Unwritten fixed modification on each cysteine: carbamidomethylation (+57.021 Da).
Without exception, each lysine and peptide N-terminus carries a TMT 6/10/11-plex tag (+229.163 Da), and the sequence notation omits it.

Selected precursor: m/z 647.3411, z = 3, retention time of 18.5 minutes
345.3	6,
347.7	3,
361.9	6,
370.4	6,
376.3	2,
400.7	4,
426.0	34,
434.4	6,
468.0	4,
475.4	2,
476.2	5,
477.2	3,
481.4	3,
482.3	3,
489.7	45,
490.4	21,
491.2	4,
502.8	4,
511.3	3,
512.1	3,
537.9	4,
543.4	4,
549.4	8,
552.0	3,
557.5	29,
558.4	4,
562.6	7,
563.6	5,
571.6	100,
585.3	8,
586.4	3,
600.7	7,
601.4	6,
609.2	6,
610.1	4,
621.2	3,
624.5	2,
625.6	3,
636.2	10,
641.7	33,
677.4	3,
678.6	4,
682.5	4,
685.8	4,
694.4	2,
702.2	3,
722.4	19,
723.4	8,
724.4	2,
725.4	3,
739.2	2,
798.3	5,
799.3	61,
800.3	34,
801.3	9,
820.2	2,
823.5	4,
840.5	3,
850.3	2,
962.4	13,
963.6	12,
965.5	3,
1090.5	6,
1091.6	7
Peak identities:
345.3  y3
426.0  b5 2+
489.7  b6 2+
571.6  b7 2+
585.3  b3
586.4  b3 iso1
641.7  precursor-H2O 3+
722.4  b4
723.4  b4 iso1
799.3  y7
800.3  y7 iso1
962.4  y8
1090.5  y9
Best match: VQQHQQYPMPELGR
Chance of being right: 98%
PTMs: only the fixed ones
Chemical formula: C82[13C]4H135N24[15N]O24S
Calculated monoisotopic mass: 1938.9937 Da
Matched intensity: 58%
Bonds covered: 6 of 13
Species: Homo sapiens
Observed mass: 1939.001 Da

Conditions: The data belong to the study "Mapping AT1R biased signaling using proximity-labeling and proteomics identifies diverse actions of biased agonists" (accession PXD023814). The sample under study is from Homo sapiens. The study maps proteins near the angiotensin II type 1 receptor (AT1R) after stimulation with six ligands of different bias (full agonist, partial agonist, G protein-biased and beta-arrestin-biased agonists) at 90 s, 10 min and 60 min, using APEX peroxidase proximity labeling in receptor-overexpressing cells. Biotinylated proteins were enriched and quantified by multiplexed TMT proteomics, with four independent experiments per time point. Experimental condition: material: cells (streptavidin-enriched proximity-labeled proteins); genotype: doxycycline-inducible AT1R-APEX overexpression; extract: biotin-streptavidin enrichment; method: TMT multiplexed labeling, Orbitrap. For digestion, trypsin was used. Ions fragmented via CID. Expect fragment mass errors of up to 0.5 m/z.